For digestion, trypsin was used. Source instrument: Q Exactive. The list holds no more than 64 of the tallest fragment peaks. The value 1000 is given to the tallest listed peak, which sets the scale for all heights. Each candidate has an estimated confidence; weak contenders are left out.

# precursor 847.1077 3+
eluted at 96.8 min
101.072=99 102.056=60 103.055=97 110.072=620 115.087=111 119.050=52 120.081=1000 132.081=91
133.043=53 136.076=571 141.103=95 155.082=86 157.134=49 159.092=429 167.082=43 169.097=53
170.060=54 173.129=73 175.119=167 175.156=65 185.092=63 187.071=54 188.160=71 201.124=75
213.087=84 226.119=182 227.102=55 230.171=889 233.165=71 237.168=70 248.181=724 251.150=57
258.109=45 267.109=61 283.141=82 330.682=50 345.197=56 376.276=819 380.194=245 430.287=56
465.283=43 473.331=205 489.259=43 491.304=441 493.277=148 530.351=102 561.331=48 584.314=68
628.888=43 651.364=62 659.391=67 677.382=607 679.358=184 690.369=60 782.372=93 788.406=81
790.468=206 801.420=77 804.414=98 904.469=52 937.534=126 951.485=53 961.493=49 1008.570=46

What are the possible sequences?
IEHLWPQGPSTVDAAFLWDK(+229.16) [confident]

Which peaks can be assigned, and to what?
y1: 376.276
y2: 491.304
y3: 677.382
y4: 790.468
y5: 937.534
y6: 1008.570
b3: 380.194
b4: 493.277
b5: 679.358
b7: 904.469
b8: 961.493
y3-NH3^2+: 330.682
a4: 465.283
a5: 651.364
GP internal: 155.082
PS-H2O internal: 167.082
TV-CO internal: 173.129
PS internal: 185.092
DA internal: 187.071
TV internal: 201.124
PQ internal: 226.119
HL internal: 251.150
DAA internal: 258.109
EH internal: 267.109
PQG internal: 283.141
imm(Q): 101.072
imm(E): 102.056
imm(H): 110.072
imm(F): 120.081
imm(W): 159.092
whole tag: 230.171

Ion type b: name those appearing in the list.
b3, b4, b5, b7 and b8.

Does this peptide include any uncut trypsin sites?
Count: 0.

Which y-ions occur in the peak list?
y1, y2, y3, y4, y5 and y6.